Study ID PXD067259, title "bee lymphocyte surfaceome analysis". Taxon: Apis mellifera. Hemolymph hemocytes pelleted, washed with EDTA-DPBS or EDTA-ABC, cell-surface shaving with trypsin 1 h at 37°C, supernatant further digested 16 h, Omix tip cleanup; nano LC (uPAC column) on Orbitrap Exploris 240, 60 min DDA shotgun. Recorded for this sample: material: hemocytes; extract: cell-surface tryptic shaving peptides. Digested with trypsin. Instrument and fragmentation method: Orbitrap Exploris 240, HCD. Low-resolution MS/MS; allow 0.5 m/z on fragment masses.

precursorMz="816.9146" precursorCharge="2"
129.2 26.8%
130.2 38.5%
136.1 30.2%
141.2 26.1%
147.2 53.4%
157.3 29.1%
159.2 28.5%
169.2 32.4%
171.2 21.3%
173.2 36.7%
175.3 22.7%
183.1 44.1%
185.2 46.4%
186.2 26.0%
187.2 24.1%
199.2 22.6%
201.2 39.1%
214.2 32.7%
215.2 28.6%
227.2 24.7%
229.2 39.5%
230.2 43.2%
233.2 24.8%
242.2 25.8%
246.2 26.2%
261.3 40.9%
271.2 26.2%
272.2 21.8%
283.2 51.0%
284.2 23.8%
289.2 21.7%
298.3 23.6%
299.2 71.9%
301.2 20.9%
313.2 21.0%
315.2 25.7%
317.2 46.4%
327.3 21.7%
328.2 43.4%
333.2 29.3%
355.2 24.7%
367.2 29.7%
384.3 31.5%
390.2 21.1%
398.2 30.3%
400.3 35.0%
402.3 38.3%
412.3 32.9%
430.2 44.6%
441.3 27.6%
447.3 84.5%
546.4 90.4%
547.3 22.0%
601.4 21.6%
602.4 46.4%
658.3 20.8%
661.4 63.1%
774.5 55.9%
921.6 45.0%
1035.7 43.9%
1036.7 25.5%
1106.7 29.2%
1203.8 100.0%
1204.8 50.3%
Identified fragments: [(147.2, "y1 +K"), (246.2, "y2 +V"), (333.2, "y3 +S"), (390.2, "y4 +G"), (447.3, "y5 +G"), (546.4, "y6 +V"), (661.4, "y7 +D"), (774.5, "y8 +L"), (921.6, "y9 +F"), (1035.7, "y10 +N"), (1106.7, "y11 +A"), (1203.8, "y12 +P"), (602.4, "y12 2+"), (229.2, "b2 +LN[Deamidated]"), (430.2, "b5 +GGS"), (129.2, "y1-H2O"), (412.3, "b5-H2O"), (201.2, "a2"), (315.2, "a4"), (402.3, "a5"), (547.3, "y6 isotope"), (1036.7, "y10 isotope"), (1204.8, "y12 isotope")]
Leading candidate: LN[Deamidated]GGSPANFLDVGGSVK [high]
Formula: C71H113N19O25; Theoretical neutral mass: 1631.8155 Da; Precursor error: -0.5 ppm; Bonds covered: 13 of 16; Organism: Apis mellifera; Observed mass: 1631.815 Da; Order taken from the database: L1-N2, G3-S5